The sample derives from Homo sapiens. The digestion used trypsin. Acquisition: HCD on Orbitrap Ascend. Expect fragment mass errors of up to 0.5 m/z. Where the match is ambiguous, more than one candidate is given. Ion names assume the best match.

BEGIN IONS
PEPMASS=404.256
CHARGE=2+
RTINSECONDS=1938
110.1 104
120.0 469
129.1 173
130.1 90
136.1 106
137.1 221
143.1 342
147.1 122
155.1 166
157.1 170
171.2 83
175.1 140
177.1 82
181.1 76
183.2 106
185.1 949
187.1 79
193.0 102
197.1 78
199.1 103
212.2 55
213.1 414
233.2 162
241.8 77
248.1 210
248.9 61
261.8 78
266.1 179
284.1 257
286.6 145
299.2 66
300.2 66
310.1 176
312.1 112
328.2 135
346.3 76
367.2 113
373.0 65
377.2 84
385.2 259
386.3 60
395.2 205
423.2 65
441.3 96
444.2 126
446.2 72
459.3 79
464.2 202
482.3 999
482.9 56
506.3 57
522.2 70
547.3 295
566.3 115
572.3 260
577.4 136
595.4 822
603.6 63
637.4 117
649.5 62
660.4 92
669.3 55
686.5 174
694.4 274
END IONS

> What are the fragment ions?
y4+ 482.3, a2+ 185.1, y5+ 595.4, b2+ 213.1, y6+ 694.4, y3+ 385.2, y2+ 284.1, y1-H2O+ 137.1, parent-H2O++ 395.2, y4-H2O+ 464.2, y2-H2O+ 266.1, y1+ 155.1, y3-H2O+ 367.2, b4+ 423.2, y3+ 13C 386.3, b5-H2O+ 506.3

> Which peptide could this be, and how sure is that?
IVLPTEK(+8)
Probability correct: 99%
Runners-up: none

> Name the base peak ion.
Peak at m/z 482.3, assigned y4+: the last 4 residues (PTEK), charge 1+.